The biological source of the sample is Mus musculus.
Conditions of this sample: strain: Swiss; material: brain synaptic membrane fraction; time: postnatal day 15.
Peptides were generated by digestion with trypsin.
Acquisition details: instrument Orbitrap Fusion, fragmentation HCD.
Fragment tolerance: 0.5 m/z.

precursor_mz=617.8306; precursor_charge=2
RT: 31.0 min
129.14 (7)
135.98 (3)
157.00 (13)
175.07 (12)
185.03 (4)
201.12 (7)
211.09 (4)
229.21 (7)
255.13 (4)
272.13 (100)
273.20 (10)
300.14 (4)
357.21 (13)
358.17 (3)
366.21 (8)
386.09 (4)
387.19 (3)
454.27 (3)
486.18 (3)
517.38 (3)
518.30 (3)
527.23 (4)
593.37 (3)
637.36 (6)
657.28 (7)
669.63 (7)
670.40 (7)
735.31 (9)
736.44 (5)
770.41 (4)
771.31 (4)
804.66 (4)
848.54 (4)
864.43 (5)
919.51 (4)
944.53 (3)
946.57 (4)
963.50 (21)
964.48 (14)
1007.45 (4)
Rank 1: VEAANIHIDPR - 99%
Modified residues: none
Chemical formula: C53H87N17O17
Calculated monoisotopic mass: 1233.6466 Da
Precursor error: +0.1 ppm
Intensity explained: 66%
Backbone bonds with an ion: 8 of 10
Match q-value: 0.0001
Residues whose order the peaks leave open: V1-E2, N5-I6
Interpreted peaks: y1-H2O (157.00), y1 (175.07), a2 (201.12), b2-H2O (211.09), b2 (229.21), y2-NH3 (255.13), y2 or a3 (272.13), b3 (300.14), y3 (387.19), y5 (637.36), b7 (735.31), b7 iso1 (736.44), b8 (848.54), y7 (864.43), b9-NH3 (946.57), b9 (963.50), b9 iso1 (964.48)